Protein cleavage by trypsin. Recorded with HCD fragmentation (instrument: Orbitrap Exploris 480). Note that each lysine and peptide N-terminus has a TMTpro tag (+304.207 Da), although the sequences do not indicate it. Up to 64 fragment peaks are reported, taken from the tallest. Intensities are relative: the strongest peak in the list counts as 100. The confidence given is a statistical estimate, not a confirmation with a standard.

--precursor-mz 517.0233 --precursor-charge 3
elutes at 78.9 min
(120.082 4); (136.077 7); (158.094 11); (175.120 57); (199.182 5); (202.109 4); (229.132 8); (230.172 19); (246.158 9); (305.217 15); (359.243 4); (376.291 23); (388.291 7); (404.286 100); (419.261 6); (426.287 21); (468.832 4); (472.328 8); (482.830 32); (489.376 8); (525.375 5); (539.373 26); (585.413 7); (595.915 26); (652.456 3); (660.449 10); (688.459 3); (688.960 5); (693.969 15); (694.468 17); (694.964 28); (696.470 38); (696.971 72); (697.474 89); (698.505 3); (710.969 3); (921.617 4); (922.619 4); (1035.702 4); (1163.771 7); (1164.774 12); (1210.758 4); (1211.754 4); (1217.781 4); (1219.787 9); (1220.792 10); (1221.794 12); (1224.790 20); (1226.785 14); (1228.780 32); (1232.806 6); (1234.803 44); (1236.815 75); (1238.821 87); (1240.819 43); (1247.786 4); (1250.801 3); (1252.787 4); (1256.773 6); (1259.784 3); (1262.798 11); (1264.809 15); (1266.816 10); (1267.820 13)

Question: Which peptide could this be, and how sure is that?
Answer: NKLILIAR, firm

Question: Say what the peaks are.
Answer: 175.120 y1, 246.158 y2, 359.243 y3, 472.328 y4, 585.413 y5, 698.505 y6, 419.261 b1, 426.287 b2 2+, 482.830 b3 2+, 539.373 b4 2+, 595.915 b5 2+, 652.456 b6 2+, 158.094 y1-NH3, 229.132 y2-NH3, 305.217 intact tag